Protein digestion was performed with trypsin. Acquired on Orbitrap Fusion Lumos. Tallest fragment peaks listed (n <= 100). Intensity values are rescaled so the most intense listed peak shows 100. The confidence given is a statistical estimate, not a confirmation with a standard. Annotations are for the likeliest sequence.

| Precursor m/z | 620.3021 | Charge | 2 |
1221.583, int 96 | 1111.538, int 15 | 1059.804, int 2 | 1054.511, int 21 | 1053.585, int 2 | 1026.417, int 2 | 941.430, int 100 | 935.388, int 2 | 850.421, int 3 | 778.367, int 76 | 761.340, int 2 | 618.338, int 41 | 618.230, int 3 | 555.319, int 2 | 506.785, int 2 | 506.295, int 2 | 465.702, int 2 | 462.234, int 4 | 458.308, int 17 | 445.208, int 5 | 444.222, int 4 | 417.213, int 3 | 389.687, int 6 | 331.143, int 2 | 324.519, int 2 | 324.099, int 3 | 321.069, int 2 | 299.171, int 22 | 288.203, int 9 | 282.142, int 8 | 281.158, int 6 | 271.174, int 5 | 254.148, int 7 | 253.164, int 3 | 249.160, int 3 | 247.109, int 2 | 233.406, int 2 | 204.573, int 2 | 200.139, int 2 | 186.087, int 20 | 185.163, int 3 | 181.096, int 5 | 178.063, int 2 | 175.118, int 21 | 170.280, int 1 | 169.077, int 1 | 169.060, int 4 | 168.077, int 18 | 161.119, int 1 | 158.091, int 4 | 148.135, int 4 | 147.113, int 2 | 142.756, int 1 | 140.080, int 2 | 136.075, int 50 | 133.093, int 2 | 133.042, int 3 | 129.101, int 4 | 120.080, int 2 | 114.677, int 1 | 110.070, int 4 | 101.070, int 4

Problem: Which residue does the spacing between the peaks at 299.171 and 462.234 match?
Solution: The spacing of 163.063 matches tyrosine (Y), whose residue mass is 163.063.

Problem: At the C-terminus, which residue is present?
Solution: R (arginine).

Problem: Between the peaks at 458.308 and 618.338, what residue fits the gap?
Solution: The difference is 160.030, which corresponds to cysteine (C) with carbamidomethylation, residue mass 160.031.

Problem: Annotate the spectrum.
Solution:
y1 175.12
y2 288.20
y4 458.31
y5 618.34
y6 778.37
y6(2+) 389.69
y7 941.43
y8 1054.51
y9 1111.54
b2 186.09
b3 299.17
b4 462.23
y6-17 761.34
b2-18 168.08
b2-17 169.06
b3-18 281.16
b3-17 282.14
b4-18 444.22
b4-17 445.21
a1 101.07
a2 158.09
a3 271.17
internal-C(cam)C(cam) 321.07
internal-YC(cam) 324.10
internal-C(cam)GL 331.14
imm. C(cam) 133.04
imm. Y 136.08

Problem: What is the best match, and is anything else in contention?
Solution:
1. QGIYC(cam)C(cam)GLLR - very high, 99%

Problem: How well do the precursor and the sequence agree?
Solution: The computed m/z is 620.3023; the error is therefore -0.3 ppm.